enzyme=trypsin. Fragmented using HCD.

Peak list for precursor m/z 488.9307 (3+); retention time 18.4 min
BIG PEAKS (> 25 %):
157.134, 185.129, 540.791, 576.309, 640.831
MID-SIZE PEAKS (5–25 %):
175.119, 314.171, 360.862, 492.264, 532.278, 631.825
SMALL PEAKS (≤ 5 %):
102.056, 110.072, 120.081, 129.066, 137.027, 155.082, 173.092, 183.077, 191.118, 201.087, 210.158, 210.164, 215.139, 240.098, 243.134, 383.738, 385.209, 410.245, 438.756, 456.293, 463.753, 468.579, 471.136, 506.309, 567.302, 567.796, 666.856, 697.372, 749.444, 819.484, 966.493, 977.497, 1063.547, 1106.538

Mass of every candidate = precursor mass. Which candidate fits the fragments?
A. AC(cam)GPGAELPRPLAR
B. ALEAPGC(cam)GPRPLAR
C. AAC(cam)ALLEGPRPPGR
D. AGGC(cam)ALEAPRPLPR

Answer: B
Compare the matched b and y ions: 4 for A, 13 for B, 2 for C and 3 for D.

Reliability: 0.99
Fragment annotation:
* 102.056 = E immonium
* 155.082 = internal-PG
* 157.134 = a2
* 173.092 = internal-EA-28
* 175.119 = y1
* 183.077 = internal-EA-18
* 185.129 = b2
* 201.087 = internal-EA
* 215.139 = internal-LE-28
* 243.134 = internal-LE
* 314.171 = b3
* 383.738 = y7^2+
* 385.209 = b4
* 456.293 = y4
* 463.753 = y8^2+
* 492.264 = y9^2+
* 532.278 = y10-17^2+
* 540.791 = y10^2+
* 567.796 = y11-17^2+
* 576.309 = y11^2+
* 631.825 = y12-18^2+
* 640.831 = y12^2+
* 697.372 = y13^2+
* 749.444 = y7-17
* 966.493 = y9-17
* 1063.547 = y10-17
* 1106.538 = b11